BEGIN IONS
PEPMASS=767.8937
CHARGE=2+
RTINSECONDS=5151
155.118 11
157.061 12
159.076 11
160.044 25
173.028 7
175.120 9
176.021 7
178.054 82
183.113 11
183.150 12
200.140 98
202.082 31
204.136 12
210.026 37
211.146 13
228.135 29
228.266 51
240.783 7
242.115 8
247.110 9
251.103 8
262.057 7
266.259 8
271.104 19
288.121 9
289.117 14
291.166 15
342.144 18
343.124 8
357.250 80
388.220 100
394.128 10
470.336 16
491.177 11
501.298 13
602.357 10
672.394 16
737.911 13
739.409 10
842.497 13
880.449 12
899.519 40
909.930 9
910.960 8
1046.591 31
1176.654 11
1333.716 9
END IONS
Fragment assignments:
y3 +PLK 357.250
y4 +I 470.336
y6 +SD 672.394
y8 +GI 842.497
y9 +G 899.519
y10 +F 1046.591
y13 +SAE 1333.716
b2 +SN 202.082
b3 +S 289.117
b3-H2O 271.104
b4-H2O 342.144
b4-NH3 343.124
internal GGI 228.135
internal SAE 288.121
Potential peptides:
* SNSAEFGGISDIPLK | confident
Mass error: +3.5 ppm; Matched intensity: 33%; Bond coverage: 8 of 14; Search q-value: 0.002; Protein: Serpin B10 (DBV15_04520, A0A4S2KG09)

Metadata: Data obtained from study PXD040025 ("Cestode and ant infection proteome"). The sample was sourced from Temnothorax nylanderi. The protein sample was treated with trypsin for digestion. Data were collected with HCD fragmentation on Q Exactive HF.